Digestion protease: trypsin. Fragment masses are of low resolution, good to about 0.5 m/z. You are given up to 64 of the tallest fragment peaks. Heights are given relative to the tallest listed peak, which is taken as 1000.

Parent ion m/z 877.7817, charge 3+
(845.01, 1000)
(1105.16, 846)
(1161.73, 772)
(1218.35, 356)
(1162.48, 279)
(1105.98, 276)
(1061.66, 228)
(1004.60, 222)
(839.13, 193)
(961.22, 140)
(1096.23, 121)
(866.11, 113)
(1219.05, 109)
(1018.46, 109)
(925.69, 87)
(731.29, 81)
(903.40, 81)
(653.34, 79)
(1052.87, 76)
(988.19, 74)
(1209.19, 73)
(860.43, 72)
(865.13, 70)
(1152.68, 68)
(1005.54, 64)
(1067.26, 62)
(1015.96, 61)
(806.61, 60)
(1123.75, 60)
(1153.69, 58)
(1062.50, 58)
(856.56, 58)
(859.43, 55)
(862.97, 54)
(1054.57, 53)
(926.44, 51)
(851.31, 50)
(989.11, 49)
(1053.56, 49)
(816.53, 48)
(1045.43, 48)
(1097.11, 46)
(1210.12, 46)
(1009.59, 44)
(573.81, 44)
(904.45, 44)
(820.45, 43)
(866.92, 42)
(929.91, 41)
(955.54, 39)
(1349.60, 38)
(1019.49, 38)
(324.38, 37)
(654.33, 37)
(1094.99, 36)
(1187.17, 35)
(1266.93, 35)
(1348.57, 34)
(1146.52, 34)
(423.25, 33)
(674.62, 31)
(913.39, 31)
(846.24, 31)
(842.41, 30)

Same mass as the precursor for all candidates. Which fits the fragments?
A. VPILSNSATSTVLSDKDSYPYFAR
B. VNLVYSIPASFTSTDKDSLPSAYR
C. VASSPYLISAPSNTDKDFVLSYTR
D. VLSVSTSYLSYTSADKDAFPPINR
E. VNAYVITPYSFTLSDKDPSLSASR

VPILSNSATSTVLSDKDSYPYFAR (A). b and y ions that find a matching peak: 19 for A, 3 for B, 6 for C, 6 for D and 3 for E.

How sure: very strong, 99%
Ion assignments: y23(3+) = 845.01; y20(2+) = 1105.16; y21(2+) = 1161.73; y22(2+) = 1218.35; y19(2+) = 1061.66; y18(2+) = 1004.60; y23-18(3+) or y23-17(3+) = 839.13; y17(2+) = 961.22; y20-18(2+) = 1096.23; y15-18(2+) = 866.11; y8 = 1018.46; y16(2+) = 925.69; y12(2+) or y20-18(3+) = 731.29; y7 = 903.40; y5 = 653.34; b17(2+) = 865.13; b11-17 = 1054.57; b11-18 = 1053.56; y6 = 816.53; y7 13C = 904.45; y8 13C = 1019.49; y5 13C = 654.33; y11 = 1348.57; y9 = 1146.52; b4 = 423.25